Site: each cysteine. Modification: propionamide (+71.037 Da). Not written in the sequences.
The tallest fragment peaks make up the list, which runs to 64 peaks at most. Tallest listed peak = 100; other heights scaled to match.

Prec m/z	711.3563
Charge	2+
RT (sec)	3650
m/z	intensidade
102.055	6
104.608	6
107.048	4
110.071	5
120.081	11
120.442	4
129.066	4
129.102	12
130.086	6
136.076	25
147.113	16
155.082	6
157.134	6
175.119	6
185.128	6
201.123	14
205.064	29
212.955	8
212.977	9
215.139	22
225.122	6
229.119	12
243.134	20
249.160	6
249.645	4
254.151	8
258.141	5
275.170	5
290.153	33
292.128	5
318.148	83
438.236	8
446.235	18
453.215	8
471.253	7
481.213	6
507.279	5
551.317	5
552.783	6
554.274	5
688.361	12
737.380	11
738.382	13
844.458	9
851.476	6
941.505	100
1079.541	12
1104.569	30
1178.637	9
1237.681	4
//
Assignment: M(ox)GLYPGVLEPSSR, probability 99%
Mods: oxidation on M1 | Elemental formula: C62H100N16O20S | Bond coverage: 7 of 12 | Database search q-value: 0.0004 | Protein: Arylsulfatase A (ARSA, Q08DD1) | Residues: 85-97 | Precursor neutral mass: 1420.698 Da
Labelled peaks: 941.505 [y9] | 318.148 [b3] | 290.153 [a3] | 1104.569 [y10] | 205.064 [b2] | 136.076 [imm(Y)] | 215.139 [LE-CO internal] | 243.134 [LE internal] | 446.235 [y4] | 688.361 [y6] | 844.458 [y8] | 453.215 [a4] | 254.151 [b3-CH4SO] | 471.253 [y9++] | 552.783 [y10++] | 175.119 [y1] | 225.122 [LE-H2O internal] | 155.082 [PG internal] | 102.055 [imm(E)] | 481.213 [b4]

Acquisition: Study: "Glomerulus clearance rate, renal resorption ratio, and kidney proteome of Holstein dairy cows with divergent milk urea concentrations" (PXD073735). The specimen is from Bos taurus. Sample details: strain: German Holstein; material: kidney cortex and medulla; medium: total mixed ration, 15% crude protein. The proteins underwent trypsin digestion. Note that the instrument was Q Exactive HF.